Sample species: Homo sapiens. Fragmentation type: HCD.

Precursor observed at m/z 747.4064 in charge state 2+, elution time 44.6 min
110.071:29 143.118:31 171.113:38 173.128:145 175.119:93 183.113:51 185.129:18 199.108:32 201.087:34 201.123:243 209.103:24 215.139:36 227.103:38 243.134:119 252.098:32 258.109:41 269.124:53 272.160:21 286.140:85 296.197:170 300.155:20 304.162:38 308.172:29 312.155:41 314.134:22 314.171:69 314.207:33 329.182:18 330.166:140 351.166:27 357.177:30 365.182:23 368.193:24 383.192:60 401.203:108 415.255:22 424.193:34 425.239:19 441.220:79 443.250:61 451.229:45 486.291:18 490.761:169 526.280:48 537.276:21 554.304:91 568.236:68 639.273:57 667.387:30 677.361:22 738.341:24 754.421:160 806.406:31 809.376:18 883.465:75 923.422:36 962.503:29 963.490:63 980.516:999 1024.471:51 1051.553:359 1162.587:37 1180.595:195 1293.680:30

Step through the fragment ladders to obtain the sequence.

Precursor m/z = 747.4064, charge = 2+, neutral mass = 1492.798 Da.

y series, read from the C-terminus, beginning at water plus a proton (19.018):
y1 175.119: +156.101 = R
y2 304.162: +129.043 = E
y3 441.220: +137.058 = H
y4 554.304: +113.084 = L/I
y5 667.387: +113.083 = L/I
y6 754.421: +87.034 = S
y7 883.465: +129.044 = E
y8 980.516: +97.051 = P
y9 1051.553: +71.037 = A
y10 1180.595: +129.042 = E
y11 1293.680: +113.085 = L/I
MH+ minus the last y ion: 200.13 = tentatively L/I + S, or T + V, order unknown

b ions in order from the N-terminus, measured from a proton (1.007):
b2 201.123: +200.116 = tentatively L/I + S, or T + V, order unknown
b3 314.207: +113.084 = L/I
b4 443.250: +129.043 = E

The steps fix [gap 200.116]LEAPESLLHER, where a mass stands for residues that they leave open. L stands for leucine or isoleucine, which have the same mass.

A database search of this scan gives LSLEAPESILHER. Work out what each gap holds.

200.116 = LS (calculated 200.116)
Calculated mass 1492.789 Da; observed 1492.798 Da.

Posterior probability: 0.99
Interpreted peaks: {"Imm-H": 110.071, "a2": 173.128, "y1": 175.119, "b2-H2O": 183.113, "PE-CO internal": 199.108, "EA internal": 201.087, "b2": 201.123, "LE-CO internal": 215.139, "PE internal": 227.103, "LE internal": 243.134, "b3-H2O": 296.197, "y2": 304.162, "SLE-H2O internal": 312.155, "PES internal": 314.134, "LEA internal": 314.171, "b3": 314.207, "SLE internal": 330.166, "SLEA internal": 401.203, "a4": 415.255, "y3-NH3": 424.193, "b4-H2O": 425.239, "y3": 441.220, "b4": 443.250, "y8²⁺": 490.761, "y9²⁺": 526.280, "y4-NH3": 537.276, "y4": 554.304, "y5": 667.387, "PESILH internal": 677.361, "y6": 754.421, "y7": 883.465, "y8-H2O": 962.503, "y8-NH3": 963.490, "y8": 980.516, "y9": 1051.553, "y10-H2O": 1162.587, "y10": 1180.595, "y11": 1293.680}